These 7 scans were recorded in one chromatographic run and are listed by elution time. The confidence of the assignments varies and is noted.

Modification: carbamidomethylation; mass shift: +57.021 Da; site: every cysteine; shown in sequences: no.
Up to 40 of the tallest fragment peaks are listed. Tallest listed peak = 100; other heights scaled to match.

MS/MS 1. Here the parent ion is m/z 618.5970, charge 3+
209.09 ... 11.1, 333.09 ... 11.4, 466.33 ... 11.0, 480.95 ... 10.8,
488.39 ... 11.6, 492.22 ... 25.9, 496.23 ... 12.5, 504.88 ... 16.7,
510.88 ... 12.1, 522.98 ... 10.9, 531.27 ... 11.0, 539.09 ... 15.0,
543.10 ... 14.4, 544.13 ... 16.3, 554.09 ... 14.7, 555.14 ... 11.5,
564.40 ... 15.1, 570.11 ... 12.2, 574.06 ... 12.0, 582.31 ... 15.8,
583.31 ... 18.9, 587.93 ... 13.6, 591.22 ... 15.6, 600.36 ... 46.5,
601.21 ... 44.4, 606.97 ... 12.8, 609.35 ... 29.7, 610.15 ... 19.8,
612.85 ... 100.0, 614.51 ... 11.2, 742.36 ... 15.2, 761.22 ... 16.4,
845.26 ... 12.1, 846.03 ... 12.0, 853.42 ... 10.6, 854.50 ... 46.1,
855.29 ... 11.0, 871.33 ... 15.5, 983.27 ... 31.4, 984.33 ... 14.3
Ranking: {"QREEQAEPDGTEEADK with a sodium ion in place of a proton (+21.982 Da) (unlocalised)": "40%", "other": "60%"}
What each peak is:
209.09 ... 11.1 "?", 333.09 ... 11.4 "y3+", 466.33 ... 11.0 "?", 480.95 ... 10.8 "?",
488.39 ... 11.6 "?", 492.22 ... 25.9 "y9++", 496.23 ... 12.5 "?", 504.88 ... 16.7 "?",
510.88 ... 12.1 "?", 522.98 ... 10.9 "?", 531.27 ... 11.0 "?", 539.09 ... 15.0 "?",
543.10 ... 14.4 "b4+", 544.13 ... 16.3 "?", 554.09 ... 14.7 "?", 555.14 ... 11.5 "?",
564.40 ... 15.1 "?", 570.11 ... 12.2 "?", 574.06 ... 12.0 "?", 582.31 ... 15.8 "?",
583.31 ... 18.9 "y11-H2O++", 587.93 ... 13.6 "?", 591.22 ... 15.6 "?", 600.36 ... 46.5 "?",
601.21 ... 44.4 "?", 606.97 ... 12.8 "?", 609.35 ... 29.7 "?", 610.15 ... 19.8 "?",
612.85 ... 100.0 "?", 614.51 ... 11.2 "?", 742.36 ... 15.2 "b6+", 761.22 ... 16.4 "b13++",
845.26 ... 12.1 "b15-H2O++", 846.03 ... 12.0 "?", 853.42 ... 10.6 "?", 854.50 ... 46.1 "b15++",
855.29 ... 11.0 "?", 871.33 ... 15.5 "b7+", 983.27 ... 31.4 "y9+", 984.33 ... 14.3 "y9+ 13C"

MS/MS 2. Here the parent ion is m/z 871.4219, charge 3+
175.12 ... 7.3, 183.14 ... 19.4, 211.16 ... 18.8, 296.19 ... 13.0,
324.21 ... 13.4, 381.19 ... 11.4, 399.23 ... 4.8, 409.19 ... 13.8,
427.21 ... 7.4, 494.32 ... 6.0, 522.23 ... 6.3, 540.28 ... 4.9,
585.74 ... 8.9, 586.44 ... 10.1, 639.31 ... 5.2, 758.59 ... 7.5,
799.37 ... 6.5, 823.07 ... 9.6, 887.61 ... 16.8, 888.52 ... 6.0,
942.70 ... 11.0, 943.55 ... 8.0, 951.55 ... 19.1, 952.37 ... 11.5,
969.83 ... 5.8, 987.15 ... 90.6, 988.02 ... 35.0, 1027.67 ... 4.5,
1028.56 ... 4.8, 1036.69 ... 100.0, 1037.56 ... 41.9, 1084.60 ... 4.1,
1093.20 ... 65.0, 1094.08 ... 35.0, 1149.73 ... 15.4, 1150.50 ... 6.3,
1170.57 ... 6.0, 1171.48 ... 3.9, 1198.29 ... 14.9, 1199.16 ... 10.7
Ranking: {"ESPIIVAQEETEDANEEAPLRDR picked at isotope +1": "90%"}
What each peak is:
175.12 ... 7.3 "y1+", 183.14 ... 19.4 "?", 211.16 ... 18.8 "?", 296.19 ... 13.0 "b3-H2O+",
324.21 ... 13.4 "?", 381.19 ... 11.4 "?", 399.23 ... 4.8 "a4+", 409.19 ... 13.8 "b4-H2O+",
427.21 ... 7.4 "b4+", 494.32 ... 6.0 "?", 522.23 ... 6.3 "b5-H2O+", 540.28 ... 4.9 "b5+",
585.74 ... 8.9 "y10++", 586.44 ... 10.1 "?", 639.31 ... 5.2 "?", 758.59 ... 7.5 "y13++",
799.37 ... 6.5 "y21+++", 823.07 ... 9.6 "y14++", 887.61 ... 16.8 "y15++", 888.52 ... 6.0 "?",
942.70 ... 11.0 "y16-H2O++ or b17++", 943.55 ... 8.0 "?", 951.55 ... 19.1 "y16++", 952.37 ... 11.5 "?",
969.83 ... 5.8 "?", 987.15 ... 90.6 "y17++", 988.02 ... 35.0 "?", 1027.67 ... 4.5 "?",
1028.56 ... 4.8 "?", 1036.69 ... 100.0 "y18++", 1037.56 ... 41.9 "?", 1084.60 ... 4.1 "?",
1093.20 ... 65.0 "y19++", 1094.08 ... 35.0 "?", 1149.73 ... 15.4 "y20++", 1150.50 ... 6.3 "?",
1170.57 ... 6.0 "y10+", 1171.48 ... 3.9 "y10+ 13C", 1198.29 ... 14.9 "y21++", 1199.16 ... 10.7 "?"

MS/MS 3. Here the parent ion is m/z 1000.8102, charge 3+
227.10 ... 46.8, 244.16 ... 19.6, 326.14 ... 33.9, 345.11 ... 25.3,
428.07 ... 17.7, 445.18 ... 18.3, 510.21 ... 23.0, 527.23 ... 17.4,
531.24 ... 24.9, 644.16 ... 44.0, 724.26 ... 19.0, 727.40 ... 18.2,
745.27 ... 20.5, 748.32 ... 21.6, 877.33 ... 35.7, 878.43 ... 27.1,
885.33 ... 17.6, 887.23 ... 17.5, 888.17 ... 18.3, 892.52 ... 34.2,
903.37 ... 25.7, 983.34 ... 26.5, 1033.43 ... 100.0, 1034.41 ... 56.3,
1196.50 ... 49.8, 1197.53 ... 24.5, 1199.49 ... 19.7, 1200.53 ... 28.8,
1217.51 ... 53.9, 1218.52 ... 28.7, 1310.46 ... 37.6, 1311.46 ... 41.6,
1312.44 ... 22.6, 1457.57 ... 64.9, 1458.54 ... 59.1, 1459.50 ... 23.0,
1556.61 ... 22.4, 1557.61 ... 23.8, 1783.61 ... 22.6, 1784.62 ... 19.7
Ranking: {"ATDKDITGTLSNPEVFN[Deamidated]YGVETHEAYK": "85%", "other": "15%"}
Error: +1.7 ppm; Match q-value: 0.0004
What each peak is:
227.10 ... 46.8 "?", 244.16 ... 19.6 "?", 326.14 ... 33.9 "?", 345.11 ... 25.3 "?",
428.07 ... 17.7 "?", 445.18 ... 18.3 "?", 510.21 ... 23.0 "y4+", 527.23 ... 17.4 "?",
531.24 ... 24.9 "b5+", 644.16 ... 44.0 "b6+", 724.26 ... 19.0 "?", 727.40 ... 18.2 "?",
745.27 ... 20.5 "b7+", 748.32 ... 21.6 "y6+", 877.33 ... 35.7 "y7+", 878.43 ... 27.1 "?",
885.33 ... 17.6 "b9-H2O+", 887.23 ... 17.5 "?", 888.17 ... 18.3 "?", 892.52 ... 34.2 "y15++",
903.37 ... 25.7 "b9+", 983.34 ... 26.5 "?", 1033.43 ... 100.0 "y9+", 1034.41 ... 56.3 "y9+ 13C",
1196.50 ... 49.8 "y10+", 1197.53 ... 24.5 "y10+ 13C", 1199.49 ... 19.7 "b12-H2O+", 1200.53 ... 28.8 "b12-NH3+",
1217.51 ... 53.9 "b12+", 1218.52 ... 28.7 "b12+ 13C", 1310.46 ... 37.6 "b24++", 1311.46 ... 41.6 "y11+",
1312.44 ... 22.6 "y11+ 13C", 1457.57 ... 64.9 "?", 1458.54 ... 59.1 "y12+", 1459.50 ... 23.0 "y12+ 13C",
1556.61 ... 22.4 "?", 1557.61 ... 23.8 "y13+", 1783.61 ... 22.6 "y15+", 1784.62 ... 19.7 "y15+ 13C"

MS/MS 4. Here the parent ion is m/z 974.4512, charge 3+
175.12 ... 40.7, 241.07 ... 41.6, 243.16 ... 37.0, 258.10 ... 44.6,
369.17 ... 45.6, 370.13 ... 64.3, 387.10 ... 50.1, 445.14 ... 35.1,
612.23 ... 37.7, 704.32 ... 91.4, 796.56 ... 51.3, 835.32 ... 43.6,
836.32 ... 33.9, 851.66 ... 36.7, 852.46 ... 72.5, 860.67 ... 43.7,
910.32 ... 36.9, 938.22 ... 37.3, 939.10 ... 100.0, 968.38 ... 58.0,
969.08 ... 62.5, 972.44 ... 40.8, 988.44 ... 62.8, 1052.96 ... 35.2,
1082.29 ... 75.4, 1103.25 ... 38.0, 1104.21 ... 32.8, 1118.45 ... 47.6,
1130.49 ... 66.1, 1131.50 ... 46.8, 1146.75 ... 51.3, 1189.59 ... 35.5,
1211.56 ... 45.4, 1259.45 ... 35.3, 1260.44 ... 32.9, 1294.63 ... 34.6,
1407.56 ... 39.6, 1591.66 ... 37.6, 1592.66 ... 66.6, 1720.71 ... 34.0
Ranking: {"QEELESTEVGVQ[Deamidated]GGAFEGTHMGPFVER": "60%", "other": "40%"}
What each peak is:
175.12 ... 40.7 "y1+", 241.07 ... 41.6 "b2-NH3+", 243.16 ... 37.0 "?", 258.10 ... 44.6 "b2+",
369.17 ... 45.6 "?", 370.13 ... 64.3 "b3-NH3+", 387.10 ... 50.1 "b3+", 445.14 ... 35.1 "?",
612.23 ... 37.7 "b5-NH3+", 704.32 ... 91.4 "y6+", 796.56 ... 51.3 "y15++", 835.32 ... 43.6 "y7+",
836.32 ... 33.9 "?", 851.66 ... 36.7 "?", 852.46 ... 72.5 "?", 860.67 ... 43.7 "y16++",
910.32 ... 36.9 "y17++", 938.22 ... 37.3 "?", 939.10 ... 100.0 "y18++", 968.38 ... 58.0 "precursor-H2O+++",
969.08 ... 62.5 "?", 972.44 ... 40.8 "y8+", 988.44 ... 62.8 "y19++", 1052.96 ... 35.2 "y20++",
1082.29 ... 75.4 "?", 1103.25 ... 38.0 "y21++", 1104.21 ... 32.8 "?", 1118.45 ... 47.6 "?",
1130.49 ... 66.1 "y10+", 1131.50 ... 46.8 "y10+ 13C", 1146.75 ... 51.3 "y22++", 1189.59 ... 35.5 "?",
1211.56 ... 45.4 "y23++", 1259.45 ... 35.3 "y11+", 1260.44 ... 32.9 "y11+ 13C", 1294.63 ... 34.6 "?",
1407.56 ... 39.6 "?", 1591.66 ... 37.6 "y15+", 1592.66 ... 66.6 "?", 1720.71 ... 34.0 "y16+"

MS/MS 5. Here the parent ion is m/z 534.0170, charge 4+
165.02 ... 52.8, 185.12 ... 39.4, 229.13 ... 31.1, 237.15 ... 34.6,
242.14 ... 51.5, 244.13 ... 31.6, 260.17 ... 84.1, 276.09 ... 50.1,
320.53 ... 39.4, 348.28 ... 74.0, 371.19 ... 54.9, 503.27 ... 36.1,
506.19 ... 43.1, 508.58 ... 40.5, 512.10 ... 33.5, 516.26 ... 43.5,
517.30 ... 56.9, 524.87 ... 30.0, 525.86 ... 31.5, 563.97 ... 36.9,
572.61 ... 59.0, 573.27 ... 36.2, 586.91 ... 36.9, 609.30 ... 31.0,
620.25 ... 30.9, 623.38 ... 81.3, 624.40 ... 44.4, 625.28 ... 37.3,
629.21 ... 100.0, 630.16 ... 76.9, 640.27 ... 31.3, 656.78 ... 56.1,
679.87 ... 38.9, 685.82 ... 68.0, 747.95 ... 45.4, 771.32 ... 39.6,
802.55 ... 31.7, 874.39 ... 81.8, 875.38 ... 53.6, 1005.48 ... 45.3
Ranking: {"FQVHQMLNEMDELKELK picked at isotope +1": "60%", "FQVHQMLN[Deamidated]EMDELKELK": "25%", "other": "15%"}
Deamidation and a 13C precursor both add about 1 Da.
What each peak is for the first candidate:
165.02 ... 52.8 "?", 185.12 ... 39.4 "?", 229.13 ... 31.1 "?", 237.15 ... 34.6 "?",
242.14 ... 51.5 "y2-H2O+", 244.13 ... 31.6 "?", 260.17 ... 84.1 "y2+", 276.09 ... 50.1 "b2+",
320.53 ... 39.4 "?", 348.28 ... 74.0 "?", 371.19 ... 54.9 "?", 503.27 ... 36.1 "y8++",
506.19 ... 43.1 "?", 508.58 ... 40.5 "?", 512.10 ... 33.5 "?", 516.26 ... 43.5 "?",
517.30 ... 56.9 "y4+", 524.87 ... 30.0 "?", 525.86 ... 31.5 "?", 563.97 ... 36.9 "?",
572.61 ... 59.0 "?", 573.27 ... 36.2 "?", 586.91 ... 36.9 "y14+++", 609.30 ... 31.0 "?",
620.25 ... 30.9 "?", 623.38 ... 81.3 "?", 624.40 ... 44.4 "?", 625.28 ... 37.3 "?",
629.21 ... 100.0 "?", 630.16 ... 76.9 "?", 640.27 ... 31.3 "b5+", 656.78 ... 56.1 "?",
679.87 ... 38.9 "?", 685.82 ... 68.0 "?", 747.95 ... 45.4 "?", 771.32 ... 39.6 "b6+",
802.55 ... 31.7 "?", 874.39 ... 81.8 "y7+", 875.38 ... 53.6 "y7+ 13C", 1005.48 ... 45.3 "y8+"

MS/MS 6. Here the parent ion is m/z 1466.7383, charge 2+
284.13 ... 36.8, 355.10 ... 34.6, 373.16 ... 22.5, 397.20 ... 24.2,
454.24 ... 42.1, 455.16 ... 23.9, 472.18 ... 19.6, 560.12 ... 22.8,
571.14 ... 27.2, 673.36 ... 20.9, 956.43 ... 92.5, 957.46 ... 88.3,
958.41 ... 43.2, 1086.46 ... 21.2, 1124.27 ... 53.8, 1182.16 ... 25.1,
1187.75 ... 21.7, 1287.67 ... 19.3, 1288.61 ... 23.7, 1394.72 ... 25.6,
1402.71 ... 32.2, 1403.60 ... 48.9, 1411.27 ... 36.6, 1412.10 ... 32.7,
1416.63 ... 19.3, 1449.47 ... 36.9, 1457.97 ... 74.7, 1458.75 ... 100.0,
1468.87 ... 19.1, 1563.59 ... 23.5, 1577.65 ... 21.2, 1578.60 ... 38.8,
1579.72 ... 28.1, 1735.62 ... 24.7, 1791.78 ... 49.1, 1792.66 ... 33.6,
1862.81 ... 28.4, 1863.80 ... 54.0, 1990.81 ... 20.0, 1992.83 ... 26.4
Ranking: unassigned

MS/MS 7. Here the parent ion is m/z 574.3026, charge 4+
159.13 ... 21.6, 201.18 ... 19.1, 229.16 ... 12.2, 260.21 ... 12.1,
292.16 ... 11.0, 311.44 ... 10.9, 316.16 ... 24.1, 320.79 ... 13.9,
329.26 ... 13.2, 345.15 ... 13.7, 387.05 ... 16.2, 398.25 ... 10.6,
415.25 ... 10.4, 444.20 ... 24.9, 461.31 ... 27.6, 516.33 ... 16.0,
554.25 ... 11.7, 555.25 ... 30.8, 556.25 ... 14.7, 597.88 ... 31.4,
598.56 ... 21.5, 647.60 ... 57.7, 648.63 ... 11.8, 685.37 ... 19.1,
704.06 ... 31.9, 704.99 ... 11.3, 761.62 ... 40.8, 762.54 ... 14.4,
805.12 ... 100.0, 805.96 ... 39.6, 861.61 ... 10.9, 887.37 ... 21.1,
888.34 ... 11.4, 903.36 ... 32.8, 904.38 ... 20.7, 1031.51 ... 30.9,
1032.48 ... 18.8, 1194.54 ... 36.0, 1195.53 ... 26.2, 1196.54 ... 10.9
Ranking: {"KVTDQ[Deamidated]ISDIVYKDDLNWLK": "30%", "KVTDQISDIVYKDDLN[Deamidated]WLK": "30%", "KVTDQISDIVYKDDLNWLK picked at isotope +1": "20%", "other": "20%"}
What each peak is for the first candidate:
159.13 ... 21.6 "imm(W)", 201.18 ... 19.1 "?", 229.16 ... 12.2 "?", 260.21 ... 12.1 "y2+",
292.16 ... 11.0 "?", 311.44 ... 10.9 "?", 316.16 ... 24.1 "?", 320.79 ... 13.9 "?",
329.26 ... 13.2 "b3+", 345.15 ... 13.7 "?", 387.05 ... 16.2 "b7++", 398.25 ... 10.6 "?",
415.25 ... 10.4 "?", 444.20 ... 24.9 "b4+", 461.31 ... 27.6 "?", 516.33 ... 16.0 "y8++",
554.25 ... 11.7 "?", 555.25 ... 30.8 "b5-H2O+", 556.25 ... 14.7 "?", 597.88 ... 31.4 "y9++",
598.56 ... 21.5 "?", 647.60 ... 57.7 "y10++", 648.63 ... 11.8 "?", 685.37 ... 19.1 "?",
704.06 ... 31.9 "y11++", 704.99 ... 11.3 "?", 761.62 ... 40.8 "y12++", 762.54 ... 14.4 "?",
805.12 ... 100.0 "y13++", 805.96 ... 39.6 "?", 861.61 ... 10.9 "y14++", 887.37 ... 21.1 "?",
888.34 ... 11.4 "?", 903.36 ... 32.8 "y7+", 904.38 ... 20.7 "y7+ 13C", 1031.51 ... 30.9 "y8+",
1032.48 ... 18.8 "y8+ 13C", 1194.54 ... 36.0 "y9+", 1195.53 ... 26.2 "y9+ 13C", 1196.54 ... 10.9 "?"

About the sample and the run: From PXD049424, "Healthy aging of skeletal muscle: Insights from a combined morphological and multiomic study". Species: Homo sapiens. Sample conditions: material: skeletal muscle biopsy; clinical group: healthy (no neuromuscular disorder); extract: whole tissue protein lysate, tryptic digest. Digestion enzyme: trypsin. The instrument was Orbitrap Fusion Lumos, and the fragmentation method was HCD. Fragment tolerance: 0.5 m/z.